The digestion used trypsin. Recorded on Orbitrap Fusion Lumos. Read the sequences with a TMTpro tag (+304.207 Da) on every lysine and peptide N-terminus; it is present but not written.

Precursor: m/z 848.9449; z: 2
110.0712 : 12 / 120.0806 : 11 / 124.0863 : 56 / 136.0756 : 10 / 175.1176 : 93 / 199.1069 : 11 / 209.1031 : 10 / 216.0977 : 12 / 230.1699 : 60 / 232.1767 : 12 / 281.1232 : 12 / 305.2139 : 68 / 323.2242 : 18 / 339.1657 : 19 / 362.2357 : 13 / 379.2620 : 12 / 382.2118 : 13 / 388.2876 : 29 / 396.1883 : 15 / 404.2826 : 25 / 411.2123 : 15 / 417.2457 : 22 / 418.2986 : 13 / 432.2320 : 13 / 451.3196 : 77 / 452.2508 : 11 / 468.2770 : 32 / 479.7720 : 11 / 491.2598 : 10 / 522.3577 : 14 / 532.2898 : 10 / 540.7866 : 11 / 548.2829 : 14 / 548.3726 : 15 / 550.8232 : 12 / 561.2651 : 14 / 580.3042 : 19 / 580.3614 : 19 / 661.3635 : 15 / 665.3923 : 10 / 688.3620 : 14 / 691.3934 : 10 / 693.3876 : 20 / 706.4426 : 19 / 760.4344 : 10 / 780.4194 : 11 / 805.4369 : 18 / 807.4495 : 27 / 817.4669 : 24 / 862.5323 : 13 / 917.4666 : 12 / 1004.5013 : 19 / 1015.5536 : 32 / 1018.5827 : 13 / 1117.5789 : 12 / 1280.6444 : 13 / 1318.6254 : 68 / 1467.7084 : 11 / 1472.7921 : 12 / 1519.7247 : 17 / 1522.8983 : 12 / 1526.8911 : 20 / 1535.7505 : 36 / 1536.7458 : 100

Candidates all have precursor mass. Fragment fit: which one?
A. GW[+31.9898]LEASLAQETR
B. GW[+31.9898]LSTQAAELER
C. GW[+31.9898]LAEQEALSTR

B = GW[+31.9898]LSTQAAELER. The b and y ion matches total 6 for A, 11 for B and 6 for C.

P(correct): 0.90
Ion assignments:
* 175.1176 = y1 +R
* 417.2457 = y3 +LE
* 688.3620 = y6 +AAE
* 917.4666 = y8 +TQ
* 1004.5013 = y9 +S
* 1117.5789 = y10 +L
* 362.2357 = b1 +G
* 580.3042 = b2 +W[+31.9898]
* 693.3876 = b3 +L
* 780.4194 = b4 +S
* 1280.6444 = b9
* 1318.6254 = y11-17
* 665.3923 = a3
* 305.2139 = cleaved tag